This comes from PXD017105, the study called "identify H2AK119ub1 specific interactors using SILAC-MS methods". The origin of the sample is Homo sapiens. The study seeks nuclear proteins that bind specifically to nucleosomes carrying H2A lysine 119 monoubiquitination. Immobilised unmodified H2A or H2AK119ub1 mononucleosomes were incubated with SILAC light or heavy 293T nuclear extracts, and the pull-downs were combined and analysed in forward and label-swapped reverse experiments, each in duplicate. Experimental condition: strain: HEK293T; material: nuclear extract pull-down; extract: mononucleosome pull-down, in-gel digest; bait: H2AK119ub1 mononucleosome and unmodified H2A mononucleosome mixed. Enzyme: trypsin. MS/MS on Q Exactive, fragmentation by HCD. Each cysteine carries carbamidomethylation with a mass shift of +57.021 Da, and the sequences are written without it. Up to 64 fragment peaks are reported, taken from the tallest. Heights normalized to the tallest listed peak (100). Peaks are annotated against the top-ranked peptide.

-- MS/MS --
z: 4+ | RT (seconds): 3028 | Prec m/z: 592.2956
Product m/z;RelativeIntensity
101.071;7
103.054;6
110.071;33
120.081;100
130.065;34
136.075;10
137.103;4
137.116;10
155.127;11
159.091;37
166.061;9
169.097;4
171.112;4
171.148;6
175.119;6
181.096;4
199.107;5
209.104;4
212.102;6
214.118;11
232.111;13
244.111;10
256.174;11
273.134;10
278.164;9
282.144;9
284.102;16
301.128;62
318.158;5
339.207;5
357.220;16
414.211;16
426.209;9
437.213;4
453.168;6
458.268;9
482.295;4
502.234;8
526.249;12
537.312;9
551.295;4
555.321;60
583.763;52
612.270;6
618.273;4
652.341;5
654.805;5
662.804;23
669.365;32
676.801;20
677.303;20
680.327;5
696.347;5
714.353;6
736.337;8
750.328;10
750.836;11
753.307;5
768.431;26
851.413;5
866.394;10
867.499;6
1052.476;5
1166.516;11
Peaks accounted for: 110.071 = H immonium, 120.081 = F immonium, 136.075 = Y immonium, 137.116 = y1-H2O, 155.127 = y1, 159.091 = W immonium, 171.112 = int. PT-CO, 181.096 = int. PT-H2O, 199.107 = int. PT, 209.104 = int. HA, 212.102 = int. NP, 214.118 = int. VN, 256.174 = y2, 273.134 = a2, 278.164 = y5 2+, 301.128 = b2, 339.207 = y3-H2O, 357.220 = y3, 414.211 = b3, 426.209 = b7 2+, 437.213 = int. VHAE, 453.168 = int. HAED, 458.268 = y4, 526.249 = b9 2+, 537.312 = y5-H2O, 555.321 = y5, 583.763 = b10 2+, 652.341 = y6-NH3, 669.365 = y6, 676.801 = b11 2+, 677.303 = b11 2+ isotope, 696.347 = b6-H2O, 714.353 = b6, 750.328 = b12 2+, 750.836 = b12 2+ isotope, 768.431 = y7, 851.413 = b7, 867.499 = y8, 1166.516 = b10
Best match: YHINSVHAEDWFVVNPTTTK(+8) (prob. 0.99)
Elemental formula: C102[13C]6H156N26[15N]2O32
Precursor error: -2.1 ppm
Bonds covered: 15 of 19
Protein: Zinc finger protein 512 (ZNF512, Q96ME7)
Location: 457-476
Taxon: Homo sapiens
Neutral mass: 2365.153 Da
Order taken from the database: Y1-H2, N4-V6, A8-E9